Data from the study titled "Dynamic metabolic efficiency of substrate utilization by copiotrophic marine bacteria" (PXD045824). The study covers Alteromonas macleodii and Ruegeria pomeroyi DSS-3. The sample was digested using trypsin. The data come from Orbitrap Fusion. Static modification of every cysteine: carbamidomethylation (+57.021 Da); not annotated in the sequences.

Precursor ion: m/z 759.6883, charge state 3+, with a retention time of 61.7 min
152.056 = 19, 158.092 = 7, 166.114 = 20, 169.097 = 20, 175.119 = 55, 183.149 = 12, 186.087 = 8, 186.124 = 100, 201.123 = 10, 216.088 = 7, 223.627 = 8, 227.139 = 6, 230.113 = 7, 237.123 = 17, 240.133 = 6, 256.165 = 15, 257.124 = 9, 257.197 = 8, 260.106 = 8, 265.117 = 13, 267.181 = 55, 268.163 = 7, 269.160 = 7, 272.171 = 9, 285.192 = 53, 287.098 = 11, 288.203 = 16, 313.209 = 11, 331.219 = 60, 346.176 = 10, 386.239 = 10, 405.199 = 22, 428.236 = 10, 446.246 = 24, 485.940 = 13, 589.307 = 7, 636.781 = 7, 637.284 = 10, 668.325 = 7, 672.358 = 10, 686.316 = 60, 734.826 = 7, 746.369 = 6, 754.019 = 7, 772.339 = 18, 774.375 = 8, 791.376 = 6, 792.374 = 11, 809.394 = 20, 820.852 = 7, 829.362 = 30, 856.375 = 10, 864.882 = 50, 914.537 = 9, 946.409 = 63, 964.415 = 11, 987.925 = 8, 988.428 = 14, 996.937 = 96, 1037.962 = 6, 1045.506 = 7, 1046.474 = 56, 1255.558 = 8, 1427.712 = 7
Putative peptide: GKVTYANGDVYQGDFTDDRR, probability 0.99
PTMs: none
Calculated mass: 2276.0458 Da
Cleavages seen: 12 of 19
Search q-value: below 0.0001
Source protein: MORN repeat protein (SPO0425, Q5LWB7)
Protein positions: 235-254
Taxon: Ruegeria pomeroyi
Residues whose order the peaks leave open: G1-K2, G8-D9, Y11-D14, F15-D17
Identified fragments: 186.12 -> b_2, 996.94 -> y_17 2+, 946.41 -> y_16 2+, 686.32 -> y_11 2+, 331.22 -> y_2, 1046.47 -> y_18 2+, 267.18 -> b_3-H2O, 175.12 -> y_1, 285.19 -> b_3, 864.88 -> y_15 2+, 829.36 -> y_14 2+, 446.25 -> y_3, 405.20 -> y_6 2+, 166.11 -> y_2 2+, 169.10 -> b_2-NH3, 809.39 -> y_6, 772.34 -> y_13 2+, 237.12 -> TY-CO internal, 988.43 -> y_17-NH3 2+, 265.12 -> TY internal, 313.21 -> y_2-H2O, 964.42 -> y_8-NH3, 287.10 -> NGD internal, 201.12 -> VT internal, 386.24 -> b_4, 856.38 -> y_15-NH3 2+, 428.24 -> y_3-H2O, 637.28 -> y_10 2+ iso1, 223.63 -> y_3 2+, 257.20 -> a_3, 987.93 -> y_17-H2O 2+, 186.09 -> AN internal, 774.38 -> b_8-NH3, 636.78 -> y_10 2+, 268.16 -> b_3-NH3, 820.85 -> y_14-NH3 2+, 158.09 -> y_1-NH3, 754.02 -> parent-NH3 3+, 668.33 -> b_13-H2O 2+, 1037.96 -> y_18-NH3 2+, 791.38 -> y_6-H2O